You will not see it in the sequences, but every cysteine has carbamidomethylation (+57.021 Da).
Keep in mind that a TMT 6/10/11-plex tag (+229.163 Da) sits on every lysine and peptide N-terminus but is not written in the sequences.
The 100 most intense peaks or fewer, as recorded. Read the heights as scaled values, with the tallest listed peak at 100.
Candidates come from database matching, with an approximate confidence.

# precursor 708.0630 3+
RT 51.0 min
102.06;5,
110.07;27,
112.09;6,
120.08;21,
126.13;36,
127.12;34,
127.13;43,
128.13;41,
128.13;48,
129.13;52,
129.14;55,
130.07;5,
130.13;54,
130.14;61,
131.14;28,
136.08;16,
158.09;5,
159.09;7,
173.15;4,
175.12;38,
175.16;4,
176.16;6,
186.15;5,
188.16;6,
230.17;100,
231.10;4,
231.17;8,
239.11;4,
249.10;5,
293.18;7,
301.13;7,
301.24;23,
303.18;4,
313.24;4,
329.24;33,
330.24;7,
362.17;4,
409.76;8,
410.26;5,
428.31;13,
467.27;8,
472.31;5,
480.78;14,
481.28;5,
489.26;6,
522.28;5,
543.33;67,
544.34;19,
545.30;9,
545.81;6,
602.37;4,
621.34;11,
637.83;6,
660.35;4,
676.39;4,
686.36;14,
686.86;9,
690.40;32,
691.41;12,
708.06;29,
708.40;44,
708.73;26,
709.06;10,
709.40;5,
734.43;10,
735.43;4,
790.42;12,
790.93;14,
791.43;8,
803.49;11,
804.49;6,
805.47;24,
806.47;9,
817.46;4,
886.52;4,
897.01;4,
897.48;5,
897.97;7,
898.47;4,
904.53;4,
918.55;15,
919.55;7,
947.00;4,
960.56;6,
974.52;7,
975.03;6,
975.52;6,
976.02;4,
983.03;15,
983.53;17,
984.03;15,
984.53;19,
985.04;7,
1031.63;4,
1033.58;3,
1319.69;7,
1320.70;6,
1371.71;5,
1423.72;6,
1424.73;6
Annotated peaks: y1 175.12; y2 303.18; y3 489.26; y5 960.56; y5²⁺ 480.78; y6²⁺ 545.30; y8 1319.69; y8²⁺ 660.35; y10²⁺ 790.42; y12²⁺ 897.48; b1 329.24; b2 428.31; b3 543.33; b4 690.40; b5 803.49; b6 904.53; b7 1033.58; b10²⁺ 817.46; y1-NH3 158.09; b6-H2O 886.52; a1 301.24; precursor³⁺ 708.06; TE internal 231.10; VDF internal 362.17; NK internal 472.31; Imm-E 102.06; Imm-R-NH3 112.09; Imm-F 120.08; Imm-W 159.09; cleaved tag 230.17; reporter 126.13; reporter 127.12; reporter 127.13; reporter 128.13; reporter 128.13; reporter 129.13; reporter 129.14; reporter 130.13; reporter 130.14; reporter 131.14; cleaved tag isotope 231.17; b1 isotope 330.24; y5²⁺ isotope 481.28; b3 isotope 544.34; y6²⁺ isotope 545.81; b4 isotope 691.41; precursor³⁺ isotope 708.40; precursor³⁺ 2nd isotope 708.73; precursor³⁺ 3rd isotope 709.06; y10²⁺ isotope 790.93; y10²⁺ 2nd isotope 791.43; b5 isotope 804.49; y12²⁺ isotope 897.97; y12²⁺ 2nd isotope 898.47; y8 isotope 1320.70
Possible sequences:
1. VVDFLTEENKWQR	99%
Mods: only the fixed ones; Theoretical neutral mass: 2121.1624 Da; Share of listed intensity explained: 75%; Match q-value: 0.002; Source protein: Titin (Ttn, A2ASS6); Neutral mass: 2121.167 Da; Termini: one end was not made by the enzyme; Residues the ladder does not order: N9-K10

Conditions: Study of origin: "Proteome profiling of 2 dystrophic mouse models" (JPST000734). This one is from Mus musculus. Protease used: trypsin. The instrument in this experiment was Q Exactive; ions were fragmented by HCD.